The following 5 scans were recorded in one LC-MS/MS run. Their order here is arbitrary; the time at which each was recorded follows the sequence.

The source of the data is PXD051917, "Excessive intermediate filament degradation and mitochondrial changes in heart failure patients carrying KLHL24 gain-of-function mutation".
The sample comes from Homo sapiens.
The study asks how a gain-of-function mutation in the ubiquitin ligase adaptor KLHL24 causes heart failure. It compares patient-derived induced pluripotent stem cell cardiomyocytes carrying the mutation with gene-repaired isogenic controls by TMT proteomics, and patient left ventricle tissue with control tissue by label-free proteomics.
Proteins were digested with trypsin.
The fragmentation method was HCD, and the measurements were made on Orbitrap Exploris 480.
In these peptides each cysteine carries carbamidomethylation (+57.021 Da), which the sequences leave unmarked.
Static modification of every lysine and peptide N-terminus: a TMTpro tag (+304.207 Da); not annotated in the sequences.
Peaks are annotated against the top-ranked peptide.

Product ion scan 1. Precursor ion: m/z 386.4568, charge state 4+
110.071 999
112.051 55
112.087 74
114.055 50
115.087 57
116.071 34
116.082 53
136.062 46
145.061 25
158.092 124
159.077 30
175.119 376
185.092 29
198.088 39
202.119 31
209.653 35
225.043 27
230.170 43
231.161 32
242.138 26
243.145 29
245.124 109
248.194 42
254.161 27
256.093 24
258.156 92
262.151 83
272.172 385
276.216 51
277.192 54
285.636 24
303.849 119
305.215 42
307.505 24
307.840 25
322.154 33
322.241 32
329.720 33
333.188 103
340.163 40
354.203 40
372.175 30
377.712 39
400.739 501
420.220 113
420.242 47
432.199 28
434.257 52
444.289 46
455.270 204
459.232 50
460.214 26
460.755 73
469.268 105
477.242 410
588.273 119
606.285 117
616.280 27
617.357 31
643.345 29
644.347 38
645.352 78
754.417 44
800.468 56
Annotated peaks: 175.119 (y1), 262.151 (y2), 333.188 (y3), 420.220 (y4), 477.242 (y5), 606.285 (y6), 372.175 (y7(2+)), 231.161 (b1(2+)), 800.468 (b5), 400.739 (b5(2+)), 469.268 (b6(2+)), 158.092 (y1-NH3), 245.124 (y2-NH3), 459.232 (y5-H2O), 460.214 (y5-NH3), 588.273 (y6-H2O), 460.755 (b6-NH3(2+)), 145.061 (internal GS), 159.077 (internal SA), 340.163 (internal PGAN), 110.071 (imm. H), 112.087 (imm. R-NH3), 305.215 (whole tag)
Sequence: RPGANHEGSASR 0.99
RT (min): 24.8

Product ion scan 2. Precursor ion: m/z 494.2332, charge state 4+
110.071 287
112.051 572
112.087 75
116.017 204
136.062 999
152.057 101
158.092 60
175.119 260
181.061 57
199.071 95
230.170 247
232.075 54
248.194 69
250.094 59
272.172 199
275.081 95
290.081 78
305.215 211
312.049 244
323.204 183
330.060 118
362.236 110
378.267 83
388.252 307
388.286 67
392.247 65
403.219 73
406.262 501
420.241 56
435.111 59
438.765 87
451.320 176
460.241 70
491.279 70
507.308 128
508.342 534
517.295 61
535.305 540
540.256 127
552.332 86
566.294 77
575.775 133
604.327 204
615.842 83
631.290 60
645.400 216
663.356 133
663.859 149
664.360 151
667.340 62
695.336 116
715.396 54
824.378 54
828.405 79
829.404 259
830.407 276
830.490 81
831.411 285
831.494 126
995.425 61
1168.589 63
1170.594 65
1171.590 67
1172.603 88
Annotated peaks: 451.320 (y1), 508.342 (y2), 645.400 (y3), 323.204 (y3(2+)), 403.219 (y4(2+)), 460.241 (y5(2+)), 540.256 (y6(2+)), 575.775 (y7(2+)), 406.262 (b1), 535.305 (b2), 695.336 (b3), 824.378 (b4), 631.290 (y8-H2O(2+)), 517.295 (b2-H2O), 378.267 (a1), 507.308 (a2), 667.340 (a3), 435.111 (internal CNC), 110.071 (imm. H), 305.215 (whole tag)
Sequence: TECEACNCHGK 0.99
RT (min): 46.3

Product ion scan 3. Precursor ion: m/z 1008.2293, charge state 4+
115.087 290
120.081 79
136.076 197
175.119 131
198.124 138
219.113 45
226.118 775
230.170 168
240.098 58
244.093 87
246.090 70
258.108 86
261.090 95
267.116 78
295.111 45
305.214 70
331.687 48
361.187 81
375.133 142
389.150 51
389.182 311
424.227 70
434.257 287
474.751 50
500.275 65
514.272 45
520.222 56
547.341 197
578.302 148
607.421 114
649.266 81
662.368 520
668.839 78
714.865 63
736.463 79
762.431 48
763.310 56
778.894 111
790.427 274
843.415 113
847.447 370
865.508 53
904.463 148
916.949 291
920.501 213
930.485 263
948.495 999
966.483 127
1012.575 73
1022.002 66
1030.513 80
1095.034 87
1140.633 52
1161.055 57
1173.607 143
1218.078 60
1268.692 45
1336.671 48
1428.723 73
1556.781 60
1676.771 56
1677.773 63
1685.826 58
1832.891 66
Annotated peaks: 175.119 (y1), 607.421 (y2), 736.463 (y3), 865.508 (y4), 1012.575 (y5), 1140.633 (y6), 1268.692 (y7), 1428.723 (y8), 714.865 (y8(2+)), 1556.781 (y9), 778.894 (y9(2+)), 1685.826 (y10), 843.415 (y10(2+)), 1832.891 (y11), 916.949 (y11(2+)), 966.483 (y12(2+)), 1030.513 (y13(2+)), 1095.034 (y14(2+)), 434.257 (b1), 547.341 (b2), 662.368 (b3), 790.427 (b4), 847.447 (b5), 948.495 (b6), 1173.607 (b8), 1336.671 (b9), 1022.002 (y13-NH3(2+)), 930.485 (b6-H2O), 762.431 (a4), 920.501 (a6), 198.124 (internal PQ-CO), 226.118 (internal PQ), 240.098 (internal EQ-H2O), 244.093 (internal DQ), 246.090 (internal NM), 258.108 (internal EQ), 261.090 (internal ME), 267.116 (internal YM-CO), 295.111 (internal YM), 375.133 (internal MEN), 389.150 (internal MEQ), 389.182 (internal PQY), 520.222 (internal PQYM), 649.266 (internal PQYME), 763.310 (internal PQYMEN), 120.081 (imm. F), 136.076 (imm. Y), 305.214 (whole tag)
Sequence: ELDQGTPQYMENMEQVFEQCQQFEEKR 0.99
RT (min): 117.3

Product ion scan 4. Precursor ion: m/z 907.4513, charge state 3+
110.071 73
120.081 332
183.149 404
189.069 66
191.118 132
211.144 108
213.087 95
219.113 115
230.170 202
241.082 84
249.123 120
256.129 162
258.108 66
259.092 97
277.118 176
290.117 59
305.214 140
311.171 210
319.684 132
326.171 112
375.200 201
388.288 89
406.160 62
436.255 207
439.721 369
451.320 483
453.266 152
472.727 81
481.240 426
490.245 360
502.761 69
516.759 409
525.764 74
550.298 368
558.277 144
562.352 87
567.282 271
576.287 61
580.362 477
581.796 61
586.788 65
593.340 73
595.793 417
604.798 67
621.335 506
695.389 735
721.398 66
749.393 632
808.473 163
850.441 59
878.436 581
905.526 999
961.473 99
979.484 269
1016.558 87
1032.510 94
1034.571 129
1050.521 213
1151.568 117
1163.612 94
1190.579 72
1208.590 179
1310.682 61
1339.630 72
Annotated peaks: 451.320 (y1), 580.362 (y2), 695.389 (y3), 808.473 (y4), 905.526 (y5), 453.266 (y5(2+)), 1034.571 (y6), 1163.612 (y7), 1310.682 (y8), 436.255 (b1), 550.298 (b2), 621.335 (b3), 749.393 (b4), 878.436 (b5), 979.484 (b6), 1050.521 (b7), 1151.568 (b8), 1208.590 (b9), 1339.630 (b10), 562.352 (y2-H2O), 1016.558 (y6-H2O), 961.473 (b6-H2O), 1032.510 (b7-H2O), 1190.579 (b9-H2O), 593.340 (a3), 721.398 (a4), 850.441 (a5), 183.149 (internal PI-CO), 189.069 (internal GM), 191.118 (internal AF-CO), 211.144 (internal PI), 219.113 (internal AF), 241.082 (internal EE-H2O), 249.123 (internal FE-CO), 258.108 (internal QE), 259.092 (internal EE), 277.118 (internal FE), 290.117 (internal TGM), 326.171 (internal PID), 406.160 (internal FEE), 120.081 (imm. F), 305.214 (whole tag)
Sequence: MNAQETATGMAFEEPIDEK 0.99
RT (min): 100.0

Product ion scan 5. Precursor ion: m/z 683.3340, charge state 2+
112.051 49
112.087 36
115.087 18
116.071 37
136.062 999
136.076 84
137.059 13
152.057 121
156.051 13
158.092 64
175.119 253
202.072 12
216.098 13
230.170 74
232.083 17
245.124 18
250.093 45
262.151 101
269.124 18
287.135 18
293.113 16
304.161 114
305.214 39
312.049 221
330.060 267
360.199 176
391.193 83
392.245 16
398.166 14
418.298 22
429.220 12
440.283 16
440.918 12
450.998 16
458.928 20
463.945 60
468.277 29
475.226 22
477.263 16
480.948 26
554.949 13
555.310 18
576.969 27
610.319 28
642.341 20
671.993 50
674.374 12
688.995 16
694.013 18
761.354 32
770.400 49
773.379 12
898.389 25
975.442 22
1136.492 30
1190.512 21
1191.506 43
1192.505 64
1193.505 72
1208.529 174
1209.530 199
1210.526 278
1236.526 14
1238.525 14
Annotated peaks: 175.119 (y1), 304.161 (y2), 898.389 (y7), 468.277 (b1), 555.310 (b2), 642.341 (b3), 770.400 (b4), 158.092 (y1-NH3), 287.135 (y2-NH3), 440.283 (a1), 112.087 (imm. R-NH3), 136.076 (imm. Y), 305.214 (whole tag)
Sequence: YSSQYEER 0.99
RT (min): 51.9